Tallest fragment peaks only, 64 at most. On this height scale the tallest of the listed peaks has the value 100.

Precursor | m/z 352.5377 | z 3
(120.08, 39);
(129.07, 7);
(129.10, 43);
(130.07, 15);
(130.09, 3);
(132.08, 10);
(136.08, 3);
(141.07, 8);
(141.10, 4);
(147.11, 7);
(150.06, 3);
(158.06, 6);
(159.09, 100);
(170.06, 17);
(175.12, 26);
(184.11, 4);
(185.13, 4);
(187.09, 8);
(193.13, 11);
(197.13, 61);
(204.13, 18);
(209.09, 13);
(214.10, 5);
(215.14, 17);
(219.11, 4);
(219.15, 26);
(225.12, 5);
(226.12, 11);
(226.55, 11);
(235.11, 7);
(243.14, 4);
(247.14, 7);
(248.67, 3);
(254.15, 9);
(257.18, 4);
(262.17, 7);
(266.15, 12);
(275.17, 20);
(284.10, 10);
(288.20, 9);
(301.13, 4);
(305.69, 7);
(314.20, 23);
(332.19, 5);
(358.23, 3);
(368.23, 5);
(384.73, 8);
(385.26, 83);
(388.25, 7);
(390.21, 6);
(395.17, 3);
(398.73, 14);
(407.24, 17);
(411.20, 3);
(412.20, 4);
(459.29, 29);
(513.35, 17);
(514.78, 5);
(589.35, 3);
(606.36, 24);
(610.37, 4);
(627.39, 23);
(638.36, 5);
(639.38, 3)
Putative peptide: ELWNKPLR (prob. 0.99)
Mods: none
Elemental formula: C49H78N14O12
Error: -1.0 ppm
Matched intensity: 43%
Backbone bonds with an ion: 6 of 7
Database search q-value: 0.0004
Species: Fervidobacterium pennivorans
Order taken from the database: E1-L2
Assigned peaks: 175.12 [y1+ +R]; 288.20 [y2+ +L]; 385.26 [y3+ +P]; 193.13 [y3++]; 513.35 [y4+ +K]; 257.18 [y4++]; 627.39 [y5+ +N]; 314.20 [y5++]; 407.24 [y6++ +W]; 368.23 [y3-NH3+]; 248.67 [y4-NH3++]; 610.37 [y5-NH3+]; 305.69 [y5-NH3++]; 398.73 [y6-NH3++]; 225.12 [b2-H2O+]; 411.20 [b3-H2O+]; 215.14 [a2+]; 243.14 [internal-NK]; 301.13 [internal-WN]; 159.09 [imm W]
Looks chimeric with: VFALAGK/2 at m/z 353.22, with 147.11 [y1+]; 204.13 [y2+]; 247.14 [b2+]; 275.17 [y3+]; 388.25 [y4+]; 459.29 [y5+]; 606.36 [y6+]

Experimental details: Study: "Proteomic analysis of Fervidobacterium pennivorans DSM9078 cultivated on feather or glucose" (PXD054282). Sample from Fervidobacterium pennivorans DSM 9078. Sample details: strain: DSM 9078; genome: CP003260. Enzymatic digestion was performed using trypsin. Which instrument? Orbitrap Exploris 480.